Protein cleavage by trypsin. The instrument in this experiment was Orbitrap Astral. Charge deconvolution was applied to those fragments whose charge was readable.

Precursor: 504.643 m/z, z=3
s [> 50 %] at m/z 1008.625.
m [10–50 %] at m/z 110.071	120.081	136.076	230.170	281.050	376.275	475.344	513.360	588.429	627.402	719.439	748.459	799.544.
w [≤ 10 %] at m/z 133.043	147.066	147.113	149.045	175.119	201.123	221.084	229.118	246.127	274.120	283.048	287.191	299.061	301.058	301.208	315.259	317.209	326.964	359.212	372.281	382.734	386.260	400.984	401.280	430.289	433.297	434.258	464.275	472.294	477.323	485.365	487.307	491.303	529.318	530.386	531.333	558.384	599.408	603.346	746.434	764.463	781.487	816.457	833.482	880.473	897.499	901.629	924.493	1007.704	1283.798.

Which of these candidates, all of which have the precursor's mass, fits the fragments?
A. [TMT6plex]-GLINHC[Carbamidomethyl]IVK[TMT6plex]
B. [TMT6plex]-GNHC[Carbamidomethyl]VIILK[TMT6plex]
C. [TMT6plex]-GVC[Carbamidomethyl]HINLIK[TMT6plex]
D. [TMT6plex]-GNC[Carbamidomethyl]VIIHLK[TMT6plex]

The peptide is [TMT6plex]-GLINHC[Carbamidomethyl]IVK[TMT6plex] (A). The b and y ions that match come to 10 for A, 2 for B, 3 for C and 2 for D.

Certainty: 99%
What each peak is: 376.275 -> y1, 475.344 -> y2, 588.429 -> y3, 748.459 -> y4, 287.191 -> b1, 513.360 -> b3, 627.402 -> b4, 764.463 -> b5, 382.734 -> b5 2+, 924.493 -> b6, 372.281 -> a2, 485.365 -> a3, 599.408 -> a4, 110.071 -> immonium H, 133.043 -> immonium C(cam), 230.170 -> tag ion